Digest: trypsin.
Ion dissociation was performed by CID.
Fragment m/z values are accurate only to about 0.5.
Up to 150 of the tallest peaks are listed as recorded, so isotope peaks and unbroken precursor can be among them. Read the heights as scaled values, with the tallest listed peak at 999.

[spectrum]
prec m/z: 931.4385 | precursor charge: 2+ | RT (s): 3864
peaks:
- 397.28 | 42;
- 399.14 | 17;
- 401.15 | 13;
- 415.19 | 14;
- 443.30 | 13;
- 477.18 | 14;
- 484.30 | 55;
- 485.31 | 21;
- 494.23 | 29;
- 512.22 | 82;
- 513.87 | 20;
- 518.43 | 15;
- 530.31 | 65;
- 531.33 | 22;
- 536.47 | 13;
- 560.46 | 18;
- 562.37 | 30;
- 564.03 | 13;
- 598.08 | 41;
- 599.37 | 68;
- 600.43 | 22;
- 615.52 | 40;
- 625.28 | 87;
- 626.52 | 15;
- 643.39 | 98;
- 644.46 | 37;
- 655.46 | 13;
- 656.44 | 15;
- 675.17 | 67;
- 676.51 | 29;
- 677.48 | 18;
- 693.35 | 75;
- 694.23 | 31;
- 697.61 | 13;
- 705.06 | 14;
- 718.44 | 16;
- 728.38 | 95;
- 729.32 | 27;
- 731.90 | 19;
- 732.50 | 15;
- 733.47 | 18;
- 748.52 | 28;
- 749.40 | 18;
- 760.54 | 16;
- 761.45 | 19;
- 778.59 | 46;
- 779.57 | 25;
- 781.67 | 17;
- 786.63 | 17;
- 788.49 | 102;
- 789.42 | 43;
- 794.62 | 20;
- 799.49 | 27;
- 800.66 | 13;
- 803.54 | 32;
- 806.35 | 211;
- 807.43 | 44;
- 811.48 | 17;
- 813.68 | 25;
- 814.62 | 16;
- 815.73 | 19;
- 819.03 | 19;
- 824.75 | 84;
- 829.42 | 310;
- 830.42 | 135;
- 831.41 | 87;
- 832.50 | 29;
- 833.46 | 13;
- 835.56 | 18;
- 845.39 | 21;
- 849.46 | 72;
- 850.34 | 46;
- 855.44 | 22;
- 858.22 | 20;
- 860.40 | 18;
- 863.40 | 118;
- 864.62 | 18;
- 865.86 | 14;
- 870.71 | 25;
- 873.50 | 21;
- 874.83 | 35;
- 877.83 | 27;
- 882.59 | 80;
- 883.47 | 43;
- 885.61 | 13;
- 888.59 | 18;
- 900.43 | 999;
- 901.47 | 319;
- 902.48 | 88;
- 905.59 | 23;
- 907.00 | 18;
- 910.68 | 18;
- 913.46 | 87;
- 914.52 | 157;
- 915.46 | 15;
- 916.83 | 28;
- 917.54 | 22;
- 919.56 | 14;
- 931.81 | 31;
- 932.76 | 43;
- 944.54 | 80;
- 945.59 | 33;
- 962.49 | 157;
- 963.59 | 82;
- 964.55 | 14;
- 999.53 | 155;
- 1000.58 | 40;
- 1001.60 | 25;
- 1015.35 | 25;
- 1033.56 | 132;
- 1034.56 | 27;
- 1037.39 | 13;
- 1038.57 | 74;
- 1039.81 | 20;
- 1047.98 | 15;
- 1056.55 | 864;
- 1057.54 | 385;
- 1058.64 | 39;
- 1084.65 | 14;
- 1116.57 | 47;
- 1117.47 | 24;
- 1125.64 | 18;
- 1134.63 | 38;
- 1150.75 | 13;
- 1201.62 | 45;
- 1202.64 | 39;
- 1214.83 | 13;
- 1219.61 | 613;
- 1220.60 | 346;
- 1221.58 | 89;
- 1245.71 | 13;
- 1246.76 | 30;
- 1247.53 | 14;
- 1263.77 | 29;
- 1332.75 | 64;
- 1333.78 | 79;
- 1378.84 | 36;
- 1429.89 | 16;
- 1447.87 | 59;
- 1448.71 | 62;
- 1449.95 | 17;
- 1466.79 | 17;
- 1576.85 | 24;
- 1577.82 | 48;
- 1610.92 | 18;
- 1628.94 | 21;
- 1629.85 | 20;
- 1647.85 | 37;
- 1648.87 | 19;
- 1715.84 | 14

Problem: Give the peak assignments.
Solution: 484.30 -> y4; 485.31 -> y4 iso1; 512.22 -> b5-H2O; 530.31 -> b5; 531.33 -> b5 iso1; 599.37 -> y5; 600.43 -> y5 iso1; 625.28 -> b6-H2O; 643.39 -> b6; 644.46 -> b6 iso1; 728.38 -> y6; 729.32 -> y6 iso1; 788.49 -> b7-H2O; 789.42 -> b7-H2O iso1; 806.35 -> b7; 807.43 -> b7 iso1; 824.75 -> y15^2+; 829.42 -> y7; 830.42 -> y7 iso1; 845.39 -> b8-H2O; 863.40 -> b8; 900.43 -> y8; 901.47 -> y8 iso1; 944.54 -> b9-H2O; 945.59 -> b9-H2O iso1; 962.49 -> b9; 963.59 -> b9 iso1; 999.53 -> y9; 1000.58 -> y9 iso1; 1033.56 -> b10; 1034.56 -> b10 iso1; 1038.57 -> y10-H2O; 1056.55 -> y10; 1057.54 -> y10 iso1; 1116.57 -> b11-H2O; 1117.47 -> b11-H2O iso1; 1134.63 -> b11; 1201.62 -> y11-H2O; 1219.61 -> y11; 1220.60 -> y11 iso1; 1263.77 -> b12; 1332.75 -> y12; 1378.84 -> b13; 1576.85 -> y14; 1628.94 -> b15; 1647.85 -> y15; 1648.87 -> y15 iso1

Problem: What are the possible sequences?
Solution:
1) ITAEDIYGVATEDSYSK, probability 0.99

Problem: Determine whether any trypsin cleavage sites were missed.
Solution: Count: 0.